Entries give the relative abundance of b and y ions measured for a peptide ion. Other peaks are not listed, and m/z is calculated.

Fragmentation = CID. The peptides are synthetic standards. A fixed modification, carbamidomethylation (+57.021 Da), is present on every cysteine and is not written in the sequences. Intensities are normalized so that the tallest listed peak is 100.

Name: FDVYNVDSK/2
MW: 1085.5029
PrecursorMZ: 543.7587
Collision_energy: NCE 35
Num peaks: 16
234.145 13 y2
263.103 44 b2
349.172 12 y3
362.171 28 b3
363.177 3 y6++
412.711 9 y7++
448.240 8 y4
525.234 16 b4
562.283 37 y5
639.277 4 b5
725.346 100 y6
738.346 8 b6
824.415 100 y7
853.373 21 b7
939.442 13 y8
940.405 4 b8

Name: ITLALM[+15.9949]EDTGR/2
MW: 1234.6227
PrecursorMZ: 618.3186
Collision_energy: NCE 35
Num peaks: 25
175.119 1 y1
215.139 9 b2
232.140 6 y2
289.132 1 y5++
328.223 5 b3
333.188 17 y3
362.650 1 y6++
399.260 22 b4
419.192 10 y7++
448.215 15 y4
454.711 3 y8++
511.253 100 y9++
512.344 15 b5
561.777 20 y10++
577.258 36 y5
659.380 10 b6
724.293 78 y6
788.422 6 b7
837.377 75 y7
903.449 13 b8
908.414 64 y8
1004.497 6 b9
1021.498 38 y9
1061.518 3 b10
1122.546 4 y10

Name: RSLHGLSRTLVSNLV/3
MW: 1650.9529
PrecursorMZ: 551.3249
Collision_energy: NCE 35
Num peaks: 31
179.116 1 b3++
231.170 3 y2
244.140 1 b2
247.645 1 b4++
276.156 1 b5++
332.698 1 b6++
345.213 1 y3
357.224 1 b3
376.214 1 b7++
432.245 4 y4
451.277 1 y8++
454.265 2 b8++
494.283 2 b4
504.789 2 b9++
531.314 2 y5
561.331 10 b10++
579.846 1 y11++
610.865 28 b11++
644.398 1 y6
648.375 1 y12++
654.381 15 b12++
704.917 1 y13++
711.402 95 b13++
745.445 1 y7
748.433 1 y14++
751.421 1 b7
767.944 100 b14++
901.547 1 y8
988.579 1 y9
1101.663 1 y10
1158.684 1 y11

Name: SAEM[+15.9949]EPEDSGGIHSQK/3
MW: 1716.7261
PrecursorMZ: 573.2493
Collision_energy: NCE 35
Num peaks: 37
181.605 1 y3++
250.135 1 y4++
275.171 1 y2
288.119 6 b3
306.677 1 y5++
335.188 2 y6++
362.203 6 y3
363.698 4 y7++
407.214 23 y8++
435.154 8 b4
464.728 10 y9++
499.262 7 y4
529.249 5 y10++
564.197 18 b5
577.775 28 y11++
612.346 1 y5
642.297 23 y12++
661.250 1 b6
669.368 3 y6
678.772 2 b13++
715.814 53 y13++
722.288 1 b14++
726.389 5 y7
780.336 100 y14++
786.318 3 b15++
790.292 2 b7
813.421 7 y8
815.854 3 y15++
905.319 4 b8
928.448 6 y9
992.351 1 b9
1049.373 1 b10
1057.491 1 y10
1106.394 1 b11
1154.544 3 y11
1219.478 1 b12
1283.586 1 y12

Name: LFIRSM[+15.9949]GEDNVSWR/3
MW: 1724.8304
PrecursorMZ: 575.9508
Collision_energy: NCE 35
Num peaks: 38
175.119 1 y1
181.103 1 y2++
261.160 11 b2
274.153 1 y4++
309.192 1 b5++
331.174 2 y5++
361.198 5 y2
374.244 2 b3
382.710 2 b6++
388.688 1 y6++
411.221 2 b7++
448.230 42 y3
453.209 2 y7++
475.742 11 b8++
481.720 15 y8++
530.345 6 b4
533.255 11 b9++
547.299 17 y4
555.238 10 y9++
590.277 11 b10++
598.754 3 y10++
617.377 3 b5
639.811 40 b11++
661.342 6 y5
676.804 9 y11++
683.327 4 b12++
733.346 100 y12++
764.412 4 b6
776.367 11 b13++
776.369 11 y6
806.880 18 y13++
821.434 2 b7
905.411 3 y7
950.476 3 b8
962.433 4 y8
1065.503 1 b9
1179.546 1 b10
1278.615 1 b11